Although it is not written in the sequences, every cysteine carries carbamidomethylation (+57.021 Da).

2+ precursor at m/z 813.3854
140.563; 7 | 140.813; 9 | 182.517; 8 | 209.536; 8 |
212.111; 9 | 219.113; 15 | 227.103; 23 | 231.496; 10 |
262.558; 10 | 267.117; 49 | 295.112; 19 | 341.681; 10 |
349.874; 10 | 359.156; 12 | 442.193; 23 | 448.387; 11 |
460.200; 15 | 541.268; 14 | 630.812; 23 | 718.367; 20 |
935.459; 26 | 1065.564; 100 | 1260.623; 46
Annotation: 935.459 y8; 1260.623 y11; 630.812 y11++; 295.112 b2; 267.117 a2
Best candidate: YMAPEVLDDSINMK
Reliability: 0.60
Alternatives: none found
Precursor neutral mass: 1624.756 Da

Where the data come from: The material is from Mus musculus. The sample: strain: F9; tumor type: teratocarcinoma; extract: membrane-enriched fraction. Digestion protease: trypsin. Fragmentation was carried out by HCD, with Q Exactive as the instrument.